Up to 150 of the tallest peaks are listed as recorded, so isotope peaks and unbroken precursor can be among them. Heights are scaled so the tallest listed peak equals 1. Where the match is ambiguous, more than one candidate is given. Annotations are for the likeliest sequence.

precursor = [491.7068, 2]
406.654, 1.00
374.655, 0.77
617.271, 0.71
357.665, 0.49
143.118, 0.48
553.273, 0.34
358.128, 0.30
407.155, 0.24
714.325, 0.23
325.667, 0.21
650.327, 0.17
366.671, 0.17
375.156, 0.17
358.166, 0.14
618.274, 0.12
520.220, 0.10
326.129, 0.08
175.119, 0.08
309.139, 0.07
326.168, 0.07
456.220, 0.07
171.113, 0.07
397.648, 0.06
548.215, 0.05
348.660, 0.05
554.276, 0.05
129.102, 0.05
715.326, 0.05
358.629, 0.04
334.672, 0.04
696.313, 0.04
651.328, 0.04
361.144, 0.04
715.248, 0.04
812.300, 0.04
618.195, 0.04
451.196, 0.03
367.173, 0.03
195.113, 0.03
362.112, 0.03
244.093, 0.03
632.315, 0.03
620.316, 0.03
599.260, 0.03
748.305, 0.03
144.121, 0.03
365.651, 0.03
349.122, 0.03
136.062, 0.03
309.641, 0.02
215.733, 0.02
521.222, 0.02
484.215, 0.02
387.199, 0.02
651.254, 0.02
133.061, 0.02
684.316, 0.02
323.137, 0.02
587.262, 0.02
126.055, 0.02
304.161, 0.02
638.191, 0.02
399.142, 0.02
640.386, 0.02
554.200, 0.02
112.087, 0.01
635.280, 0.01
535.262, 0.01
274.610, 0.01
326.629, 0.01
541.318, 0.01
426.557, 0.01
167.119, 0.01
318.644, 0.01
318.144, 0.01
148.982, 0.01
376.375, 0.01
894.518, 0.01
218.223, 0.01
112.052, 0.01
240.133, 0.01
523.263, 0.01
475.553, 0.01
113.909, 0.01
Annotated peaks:
175.119 y1
304.161 y2
451.196 y3
618.195 y4
715.248 y5
358.128 y5^2+
812.300 y6
406.654 y6^2+
171.113 b2
387.199 y3-CH4SO
520.220 y4-H3PO4
554.200 y4-CH4SO
617.271 y5-H3PO4
651.254 y5-CH4SO
309.139 y5-H3PO4^2+
326.129 y5-CH4SO^2+
349.122 y5-H2O^2+
714.325 y6-H3PO4
748.305 y6-CH4SO
357.665 y6-H3PO4^2+
374.655 y6-CH4SO^2+
397.648 y6-H2O^2+
143.118 a2
167.119 internal PP-CO
195.113 internal PP
362.112 internal PPS[+79.9663]
638.191 internal PPS[+79.9663]M[+15.9949]E
112.087 imm(R-NH3)
144.121 a2 M+1
309.641 y5-H3PO4^2+ M+1
326.629 y5-CH4SO^2+ M+1
358.166 y6-H3PO4^2+ M+1
358.629 y5^2+ M+1
375.156 y6-CH4SO^2+ M+1
407.155 y6^2+ M+1
521.222 y4-H3PO4 M+1
618.274 y5-H3PO4 M+1
715.326 y6-H3PO4 M+1
ID: GLPPS[+79.9663]M[+15.9949]ER (99%)
Mods: phosphorylation on S5 and oxidation on M6
Molecular formula: C37H64N11O16PS
Calculated mass: 981.3991 Da
Error: -0.0 ppm
Intensity explained: 74%
Bond coverage: 6 of 7
Source protein: RNA-binding motif protein, X chromosome (RBMX, P38159)
Residues: 348-355
Protein's organism: Homo sapiens
Measured neutral mass: 981.399 Da

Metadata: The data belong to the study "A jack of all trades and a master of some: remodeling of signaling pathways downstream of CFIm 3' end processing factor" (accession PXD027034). The analysed material came from Homo sapiens. Experimental condition: material: cultured cells (cell line). Measured on Q Exactive HF.